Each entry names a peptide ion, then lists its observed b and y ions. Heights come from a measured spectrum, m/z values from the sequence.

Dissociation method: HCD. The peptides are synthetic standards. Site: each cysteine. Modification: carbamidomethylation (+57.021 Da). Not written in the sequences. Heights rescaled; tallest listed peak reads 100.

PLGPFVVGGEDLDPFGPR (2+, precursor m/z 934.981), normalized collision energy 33
pic 175.12 / 1 y1+,
pic 211.14 / 7 b2+,
pic 268.17 / 12 b3+,
pic 272.17 / 2 y2+,
pic 329.19 / 3 y3+,
pic 365.22 / 1 b4+,
pic 476.26 / 1 y4+,
pic 512.29 / 15 b5+,
pic 573.31 / 100 y5+,
pic 611.36 / 22 b6+,
pic 679.34 / 1 y13++,
pic 688.34 / 3 y6+,
pic 710.42 / 9 b7+,
pic 767.45 / 1 b8+,
pic 801.43 / 11 y7+,
pic 824.47 / 1 b9+,
pic 829.91 / 2 y16++,
pic 886.45 / 1 y17++,
pic 916.45 / 5 y8+,
pic 953.51 / 1 b10+,
pic 1045.49 / 3 y9+,
pic 1068.54 / 1 b11+,
pic 1102.52 / 9 y10+,
pic 1159.54 / 53 y11+,
pic 1258.61 / 42 y12+,
pic 1296.65 / 5 b13+,
pic 1357.67 / 12 y13+,
pic 1504.74 / 4 y14+,
pic 1601.80 / 4 y15+,
pic 1658.82 / 5 y16+,
pic 1771.90 / 1 y17+

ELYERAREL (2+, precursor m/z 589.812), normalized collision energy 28
pic 132.10 / 4 y1+,
pic 243.13 / 34 b2+,
pic 322.70 / 41 y5++,
pic 417.25 / 6 y3+,
pic 459.74 / 40 b7++,
pic 468.75 / 36 y7++,
pic 488.28 / 25 y4+,
pic 524.26 / 68 b8++,
pic 525.29 / 100 y8++,
pic 644.38 / 6 y5+,
pic 691.34 / 5 b5+

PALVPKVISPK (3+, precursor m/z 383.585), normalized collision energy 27
pic 147.11 / 37 y1+,
pic 169.10 / 44 b2+,
pic 244.17 / 68 y2+,
pic 272.18 / 12 y5++,
pic 282.18 / 60 b3+,
pic 303.70 / 13 b6++,
pic 331.20 / 61 y3+,
pic 381.25 / 66 b4+,
pic 384.75 / 100 y7++,
pic 434.29 / 20 y8++,
pic 444.28 / 73 y4+,
pic 478.30 / 19 b5+,
pic 490.83 / 14 y9++,
pic 526.35 / 44 y10++,
pic 543.35 / 63 y5+,
pic 606.40 / 9 b6+,
pic 671.45 / 16 y6+,
pic 768.50 / 70 y7+

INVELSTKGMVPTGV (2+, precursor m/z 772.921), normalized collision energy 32
pic 118.09 / 2 y1+,
pic 175.11 / 6 y2+,
pic 228.13 / 61 b2+,
pic 276.16 / 17 y3+,
pic 327.20 / 20 b3+,
pic 373.21 / 100 y4+,
pic 456.25 / 19 b4+,
pic 472.28 / 7 y5+,
pic 569.33 / 8 b5+,
pic 788.43 / 6 y8+,
pic 889.48 / 7 y9+,
pic 942.53 / 8 b9+,
pic 976.51 / 18 y10+,
pic 1073.57 / 20 b10+,
pic 1089.60 / 10 y11+,
pic 1172.63 / 21 b11+,
pic 1218.64 / 12 y12+,
pic 1317.71 / 5 y13+

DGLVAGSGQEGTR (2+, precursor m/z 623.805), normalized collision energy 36
pic 173.06 / 6 b2+,
pic 175.12 / 5 y1+,
pic 276.17 / 1 y2+,
pic 286.14 / 52 b3+,
pic 333.19 / 11 y3+,
pic 385.21 / 5 b4+,
pic 431.70 / 1 y9++,
pic 456.25 / 1 b5+,
pic 462.23 / 3 y4+,
pic 590.29 / 2 y5+,
pic 647.31 / 11 y6+,
pic 734.34 / 12 y7+,
pic 791.36 / 64 y8+,
pic 862.40 / 100 y9+,
pic 961.47 / 27 y10+

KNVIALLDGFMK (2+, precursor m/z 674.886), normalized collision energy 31
pic 147.11 / 37 y1+,
pic 243.15 / 14 b2+,
pic 278.15 / 36 y2+,
pic 342.21 / 31 b3+,
pic 425.22 / 5 y3+,
pic 455.30 / 30 b4+,
pic 482.24 / 51 y4+,
pic 526.33 / 20 b5+,
pic 597.27 / 31 y5+,
pic 639.42 / 21 b6+,
pic 710.35 / 37 y6+,
pic 752.50 / 10 b7+,
pic 823.44 / 43 y7+,
pic 867.53 / 14 b8+,
pic 894.48 / 100 y8+,
pic 924.55 / 14 b9+,
pic 1007.56 / 67 y9+,
pic 1071.62 / 24 b10+,
pic 1106.63 / 40 y10+,
pic 1202.66 / 9 b11+,
pic 1220.67 / 61 y11+

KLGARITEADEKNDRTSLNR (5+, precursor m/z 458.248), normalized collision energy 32
pic 175.12 / 40 y1+,
pic 176.12 / 1 b5+++,
pic 242.19 / 3 b2+,
pic 289.16 / 8 y2+,
pic 368.54 / 10 y9+++,
pic 373.72 / 19 y6++,
pic 402.25 / 6 y3+,
pic 411.55 / 25 y10+++,
pic 431.23 / 20 y7++,
pic 435.26 / 4 b8++,
pic 449.89 / 6 y11+++,
pic 470.78 / 5 b9++,
pic 473.57 / 9 y12+++,
pic 488.25 / 100 y8++,
pic 528.30 / 25 b10++,
pic 550.27 / 5 y14+++,
pic 552.30 / 30 y9++,
pic 590.33 / 7 y5+,
pic 600.32 / 3 b16+++,
pic 616.82 / 16 y10++,
pic 629.33 / 3 b17+++,
pic 663.68 / 7 y17+++,
pic 674.33 / 14 y11++,
pic 682.68 / 38 y18+++,
pic 709.85 / 11 y12++,
pic 774.37 / 4 y13++,
pic 824.90 / 3 y14++

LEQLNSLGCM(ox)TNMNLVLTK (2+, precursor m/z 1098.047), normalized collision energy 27
pic 147.11 / 11 y1+,
pic 243.13 / 9 b2+,
pic 248.16 / 24 y2+,
pic 361.24 / 61 y3+,
pic 371.19 / 58 b3+,
pic 460.31 / 27 y4+,
pic 484.28 / 12 b4+,
pic 573.40 / 9 y5+,
pic 598.32 / 11 b5+,
pic 685.35 / 14 b6+,
pic 687.44 / 9 y6+,
pic 798.44 / 10 b7+,
pic 799.39 / 3 y14++,
pic 912.95 / 4 y16++,
pic 932.52 / 3 y8+,
pic 976.98 / 3 y17++,
pic 1033.57 / 9 y9+,
pic 1180.61 / 17 y10+,
pic 1340.64 / 17 y11+,
pic 1397.66 / 100 y12+,
pic 1510.74 / 22 y13+,
pic 1597.77 / 29 y14+,
pic 1711.82 / 18 y15+,
pic 1824.90 / 9 y16+

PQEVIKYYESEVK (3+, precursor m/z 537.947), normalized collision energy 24
pic 147.11 / 46 y1+,
pic 226.12 / 31 b2+,
pic 246.18 / 83 y2+,
pic 429.74 / 24 b7++,
pic 454.23 / 38 b4+,
pic 459.22 / 28 y7++,
pic 462.26 / 17 y4+,
pic 523.26 / 35 y8++,
pic 567.31 / 47 b5+,
pic 579.81 / 18 y9++,
pic 591.30 / 22 y5+,
pic 629.34 / 19 y10++,
pic 683.83 / 45 b11++,
pic 693.86 / 100 y11++,
pic 754.36 / 44 y6+,
pic 757.89 / 62 y12++,
pic 917.43 / 26 y7+

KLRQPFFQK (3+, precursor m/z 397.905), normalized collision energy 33
pic 147.11 / 100 y1+,
pic 199.65 / 10 b3++,
pic 263.68 / 12 b4++,
pic 275.17 / 27 y2+,
pic 312.20 / 21 b5++,
pic 333.68 / 7 y5++,
pic 385.74 / 38 b6++,
pic 422.24 / 46 y3+,
pic 459.27 / 29 b7++,
pic 475.76 / 19 y7++,
pic 523.30 / 14 b8++,
pic 526.35 / 25 b4+,
pic 532.31 / 80 y8++,
pic 569.31 / 25 y4+,
pic 666.36 / 20 y5+,
pic 770.47 / 26 b6+

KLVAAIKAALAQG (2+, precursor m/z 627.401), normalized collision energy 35
pic 204.10 / 87 y2+,
pic 242.19 / 92 b2+,
pic 275.14 / 31 y3+,
pic 341.25 / 70 b3+,
pic 398.28 / 14 b8++,
pic 412.29 / 45 b4+,
pic 433.79 / 9 b9++,
pic 483.33 / 87 b5+,
pic 525.86 / 7 b11++,
pic 589.88 / 6 b12++,
pic 596.41 / 100 b6+,
pic 658.39 / 39 y7+,
pic 724.51 / 20 b7+,
pic 771.47 / 20 y8+,
pic 795.55 / 33 b8+,
pic 842.51 / 24 y9+,
pic 866.58 / 60 b9+,
pic 913.55 / 40 y10+,
pic 979.67 / 25 b10+,
pic 1012.61 / 34 y11+,
pic 1050.70 / 32 b11+,
pic 1125.70 / 8 y12+

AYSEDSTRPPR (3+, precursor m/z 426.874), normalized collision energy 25
pic 175.12 / 1 y1+,
pic 235.11 / 5 b2+,
pic 313.69 / 1 y5++,
pic 322.14 / 1 b3+,
pic 357.21 / 4 y6++,
pic 369.22 / 1 y3+,
pic 414.72 / 4 y7++,
pic 479.24 / 6 y8++,
pic 522.76 / 100 y9++,
pic 604.29 / 14 y10++

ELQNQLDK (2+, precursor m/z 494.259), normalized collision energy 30
pic 147.11 / 52 y1+,
pic 243.13 / 16 b2+,
pic 262.14 / 68 y2+,
pic 373.20 / 13 y6++,
pic 375.22 / 39 y3+,
pic 429.74 / 8 y7++,
pic 503.28 / 23 y4+,
pic 613.29 / 8 b5+,
pic 617.33 / 100 y5+,
pic 745.38 / 63 y6+,
pic 858.47 / 6 y7+